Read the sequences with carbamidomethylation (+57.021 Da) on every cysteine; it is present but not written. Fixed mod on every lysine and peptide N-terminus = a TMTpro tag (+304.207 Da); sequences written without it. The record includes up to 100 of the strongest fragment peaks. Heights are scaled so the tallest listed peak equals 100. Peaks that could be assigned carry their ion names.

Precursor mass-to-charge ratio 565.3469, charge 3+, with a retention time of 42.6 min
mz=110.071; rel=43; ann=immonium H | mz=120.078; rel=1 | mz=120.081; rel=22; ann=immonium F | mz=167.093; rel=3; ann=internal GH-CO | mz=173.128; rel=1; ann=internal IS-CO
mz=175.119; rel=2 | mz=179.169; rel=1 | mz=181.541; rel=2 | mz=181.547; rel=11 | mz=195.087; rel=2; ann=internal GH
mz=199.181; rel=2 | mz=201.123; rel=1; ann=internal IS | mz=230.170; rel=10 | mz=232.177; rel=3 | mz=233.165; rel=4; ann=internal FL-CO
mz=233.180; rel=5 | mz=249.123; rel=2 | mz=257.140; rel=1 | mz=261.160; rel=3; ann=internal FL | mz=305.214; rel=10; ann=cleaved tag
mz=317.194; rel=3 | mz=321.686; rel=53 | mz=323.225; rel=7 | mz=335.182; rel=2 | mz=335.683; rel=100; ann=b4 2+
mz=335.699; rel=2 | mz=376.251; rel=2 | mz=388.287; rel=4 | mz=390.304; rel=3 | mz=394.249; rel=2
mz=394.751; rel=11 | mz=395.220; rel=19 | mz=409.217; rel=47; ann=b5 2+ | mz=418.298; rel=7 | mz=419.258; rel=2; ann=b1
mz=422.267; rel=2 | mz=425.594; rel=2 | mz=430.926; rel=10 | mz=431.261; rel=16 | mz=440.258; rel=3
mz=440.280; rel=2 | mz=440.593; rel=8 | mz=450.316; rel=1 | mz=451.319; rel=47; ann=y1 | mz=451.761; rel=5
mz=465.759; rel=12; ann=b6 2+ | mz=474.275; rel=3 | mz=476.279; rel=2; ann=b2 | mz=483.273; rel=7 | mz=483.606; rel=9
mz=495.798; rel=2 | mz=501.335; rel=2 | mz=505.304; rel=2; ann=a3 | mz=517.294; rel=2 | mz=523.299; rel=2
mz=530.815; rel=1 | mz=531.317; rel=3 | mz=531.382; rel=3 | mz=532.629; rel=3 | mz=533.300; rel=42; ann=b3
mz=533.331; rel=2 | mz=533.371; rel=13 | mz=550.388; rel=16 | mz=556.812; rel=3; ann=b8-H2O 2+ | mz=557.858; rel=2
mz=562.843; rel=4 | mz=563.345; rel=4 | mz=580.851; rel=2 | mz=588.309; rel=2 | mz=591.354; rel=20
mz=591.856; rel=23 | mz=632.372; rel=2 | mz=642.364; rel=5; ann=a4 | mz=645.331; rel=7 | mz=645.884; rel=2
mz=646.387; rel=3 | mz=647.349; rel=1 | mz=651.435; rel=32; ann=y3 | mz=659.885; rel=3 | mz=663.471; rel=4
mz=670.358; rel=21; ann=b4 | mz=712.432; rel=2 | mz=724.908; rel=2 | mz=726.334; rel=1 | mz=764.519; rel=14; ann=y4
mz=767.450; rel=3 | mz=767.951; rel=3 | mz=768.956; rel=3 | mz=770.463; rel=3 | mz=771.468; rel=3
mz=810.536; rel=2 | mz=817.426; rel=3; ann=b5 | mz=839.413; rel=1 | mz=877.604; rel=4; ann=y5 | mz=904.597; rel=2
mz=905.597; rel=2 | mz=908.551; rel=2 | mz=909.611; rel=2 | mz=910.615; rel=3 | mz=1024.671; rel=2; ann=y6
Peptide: NGGHFLISIK
Probability: 0.99
Could also be: n/a
Elemental formula: C66[13C]14H130N16[15N]4O19
Cleavages seen: 8 of 9
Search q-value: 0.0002
Source protein: RNA 2'-O-methyltransferase FBLL1 (Fbll1, Q80WS3)
Residues: 250-259
Organism: Mus musculus
Precursor neutral mass: 1693.019 Da

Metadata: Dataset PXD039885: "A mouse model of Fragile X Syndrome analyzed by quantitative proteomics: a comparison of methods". Sample organism: Mus musculus. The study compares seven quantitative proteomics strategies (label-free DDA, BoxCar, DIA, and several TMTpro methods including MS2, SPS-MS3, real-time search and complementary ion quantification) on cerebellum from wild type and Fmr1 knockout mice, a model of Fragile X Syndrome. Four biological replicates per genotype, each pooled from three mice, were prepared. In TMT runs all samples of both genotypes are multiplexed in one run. Recorded for this sample: material: cerebellum; tmt mix: wild type and Fmr1 knockout. Cleaved with trypsin. Instrument used: Orbitrap Eclipse. Fragmentation used: HCD.